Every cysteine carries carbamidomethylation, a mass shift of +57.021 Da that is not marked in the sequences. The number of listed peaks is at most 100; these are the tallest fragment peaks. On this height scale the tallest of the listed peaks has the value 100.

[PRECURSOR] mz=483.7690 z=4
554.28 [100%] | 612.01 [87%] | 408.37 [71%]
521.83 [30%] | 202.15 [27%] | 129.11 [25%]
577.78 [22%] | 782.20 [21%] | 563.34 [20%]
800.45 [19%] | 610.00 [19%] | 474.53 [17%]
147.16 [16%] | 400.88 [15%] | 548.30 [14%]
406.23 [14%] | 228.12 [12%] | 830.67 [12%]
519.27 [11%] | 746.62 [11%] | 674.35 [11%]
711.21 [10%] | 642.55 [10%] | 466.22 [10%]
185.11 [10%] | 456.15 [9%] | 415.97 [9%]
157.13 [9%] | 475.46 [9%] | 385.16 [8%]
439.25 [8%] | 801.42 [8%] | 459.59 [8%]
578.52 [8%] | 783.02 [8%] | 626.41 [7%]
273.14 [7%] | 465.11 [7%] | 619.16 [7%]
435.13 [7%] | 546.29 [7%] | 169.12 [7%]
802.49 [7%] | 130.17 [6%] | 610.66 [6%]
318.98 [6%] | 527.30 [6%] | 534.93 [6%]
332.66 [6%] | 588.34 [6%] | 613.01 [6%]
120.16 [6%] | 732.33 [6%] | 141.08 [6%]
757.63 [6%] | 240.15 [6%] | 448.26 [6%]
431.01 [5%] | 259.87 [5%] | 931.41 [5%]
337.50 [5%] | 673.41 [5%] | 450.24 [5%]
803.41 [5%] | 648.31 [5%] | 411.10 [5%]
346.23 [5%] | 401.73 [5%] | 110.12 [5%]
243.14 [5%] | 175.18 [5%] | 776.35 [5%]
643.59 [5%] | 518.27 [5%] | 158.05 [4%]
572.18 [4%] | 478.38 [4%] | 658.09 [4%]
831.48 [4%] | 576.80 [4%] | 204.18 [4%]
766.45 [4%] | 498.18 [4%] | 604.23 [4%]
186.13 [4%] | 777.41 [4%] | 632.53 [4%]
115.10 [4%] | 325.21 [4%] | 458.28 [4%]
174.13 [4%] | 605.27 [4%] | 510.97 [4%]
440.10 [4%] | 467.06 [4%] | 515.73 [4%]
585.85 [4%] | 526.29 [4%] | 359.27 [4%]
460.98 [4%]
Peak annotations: imm. H at 110.12; y1-H2O+ at 129.11; y1+ at 147.16; b2-NH3+ at 185.11; b2+ at 202.15; b3+ at 273.14; y3+ at 346.23; y7++ at 400.88; y12+++ at 474.53; y15+++ at 554.28; y5+ at 588.34; y11++ at 642.55; y12++ at 711.21; y13++ at 746.62; y14++ at 782.20; y7+ at 800.45; y7+ M+1 at 801.42; y15++ at 830.67
Shortlist:
1. SNAPAAHLEIKPDELAKK: secure, 99%
Modifications: none; Theoretical neutral mass: 1931.0476 Da; Mass error: -0.4 ppm; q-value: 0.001; Organism: Mus musculus; Observed mass: 1931.047 Da

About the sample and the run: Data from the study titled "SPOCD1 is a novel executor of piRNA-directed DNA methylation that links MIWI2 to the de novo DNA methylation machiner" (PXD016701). Sample origin: Mus musculus. E16.5 foetal testes (50 per replicate) lysed hypotonically, benzonase-treated, anti-HA magnetic bead IP, Rapigest elution, trypsin digestion, STAGE-tip desalting; nanoLC (50 cm EasySpray) on Orbitrap Fusion Lumos, label-free DDA. Recorded for this sample: material: foetal testis; time: embryonic day 16.5; genotype: wild type; treatment: benzonase; extract: anti-HA immunoprecipitation. Proteins were cut into peptides with trypsin. Spectra were acquired by HCD fragmentation; the instrument was Orbitrap Fusion Lumos. Fragment masses are of low resolution, good to about 0.5 m/z.